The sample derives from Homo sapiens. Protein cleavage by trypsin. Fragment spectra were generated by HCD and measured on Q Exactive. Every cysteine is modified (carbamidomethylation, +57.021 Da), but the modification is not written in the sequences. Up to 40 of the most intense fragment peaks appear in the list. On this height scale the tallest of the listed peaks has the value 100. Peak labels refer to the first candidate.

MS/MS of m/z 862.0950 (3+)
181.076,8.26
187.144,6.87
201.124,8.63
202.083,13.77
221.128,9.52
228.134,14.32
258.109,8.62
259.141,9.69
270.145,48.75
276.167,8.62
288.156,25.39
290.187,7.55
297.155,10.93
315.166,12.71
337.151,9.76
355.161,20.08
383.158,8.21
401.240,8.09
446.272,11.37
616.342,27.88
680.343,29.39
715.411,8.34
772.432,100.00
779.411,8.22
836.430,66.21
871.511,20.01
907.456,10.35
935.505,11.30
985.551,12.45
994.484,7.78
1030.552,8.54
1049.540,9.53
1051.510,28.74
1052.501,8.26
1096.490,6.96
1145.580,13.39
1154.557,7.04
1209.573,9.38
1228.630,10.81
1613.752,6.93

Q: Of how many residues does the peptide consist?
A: Residues: 23.

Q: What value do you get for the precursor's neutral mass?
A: Multiplying (m/z − 1.00728) by 3 gives a neutral mass of 2583.263 Da.

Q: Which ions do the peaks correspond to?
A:
mz,ion
276.167,y2+ +TR
446.272,y4+ +GL
297.155,y5++ +M(ox)
680.343,y6+ +S
779.411,y7+ +V
836.430,y8+ +G
935.505,y9+ +V
1049.540,y10+ +N
1209.573,y11+ +C
288.156,b3+ +SSI
401.240,b4+ +I
259.141,y2-NH3+
616.342,y6-CH4SO+
715.411,y7-CH4SO+
772.432,y8-CH4SO+
1145.580,y11-CH4SO+
270.145,b3-H2O+
201.124,internal SI
202.083,internal NS
228.134,internal IN
258.109,internal QE
315.166,internal INS

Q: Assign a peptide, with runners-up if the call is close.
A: SSIINSLKQEQM(ox)CNVGVSM(ox)GLTR - secure

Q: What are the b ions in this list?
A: b3 and b4.

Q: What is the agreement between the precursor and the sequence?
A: Calc. m/z 862.0891, error +6.8 ppm.